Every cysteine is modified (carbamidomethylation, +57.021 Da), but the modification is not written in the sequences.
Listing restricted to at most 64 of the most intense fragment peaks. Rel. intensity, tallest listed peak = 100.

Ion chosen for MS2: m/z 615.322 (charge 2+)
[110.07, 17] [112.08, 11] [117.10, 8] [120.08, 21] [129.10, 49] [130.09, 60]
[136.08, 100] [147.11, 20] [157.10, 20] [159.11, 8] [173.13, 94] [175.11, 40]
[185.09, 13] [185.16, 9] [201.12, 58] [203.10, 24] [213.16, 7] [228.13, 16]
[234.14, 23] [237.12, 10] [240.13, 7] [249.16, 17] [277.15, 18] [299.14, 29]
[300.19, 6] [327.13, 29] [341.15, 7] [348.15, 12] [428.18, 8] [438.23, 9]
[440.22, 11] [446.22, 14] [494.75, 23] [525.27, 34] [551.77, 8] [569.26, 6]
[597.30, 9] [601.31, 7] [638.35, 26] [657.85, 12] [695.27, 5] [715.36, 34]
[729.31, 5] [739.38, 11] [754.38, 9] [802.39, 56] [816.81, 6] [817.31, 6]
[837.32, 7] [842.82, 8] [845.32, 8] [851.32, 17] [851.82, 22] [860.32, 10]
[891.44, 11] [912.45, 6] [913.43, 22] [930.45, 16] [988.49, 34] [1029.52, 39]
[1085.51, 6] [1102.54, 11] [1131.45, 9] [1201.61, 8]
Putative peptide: TVVQSPNELDK, 99%
Intensity explained: 38%
Backbone bonds with an ion: 5 of 10
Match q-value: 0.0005
From protein: Kunitz-type trypsin inhibitor KTI1 (KTI1, P25272)
Species: Glycine max
Measured neutral mass: 1228.629 Da
Residues whose order the peaks leave open: T1-V2, P6-D10
Fragment assignments:
  129.10 y1-H2O+
  130.09 y1-NH3+
  147.11 y1+
  173.13 a2+
  201.12 b2+
  300.19 b3+
  341.15 internal PNE
  428.18 internal SPNE
  569.26 internal PNELD
  715.36 y6+
  802.39 y7+
  912.45 y8-H2O+
  913.43 y8-NH3+
  930.45 y8+
  1029.52 y9+

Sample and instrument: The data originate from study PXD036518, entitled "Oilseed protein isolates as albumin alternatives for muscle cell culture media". Conditions of this sample: organism: Glycine max; material: soybean protein isolate; extract: alkaline extraction, acid precipitation, soluble at pH 7.2, ultrafiltration 3 kDa. Digestion: trypsin. Fragmentation by HCD; spectra measured on Orbitrap Exploris 480.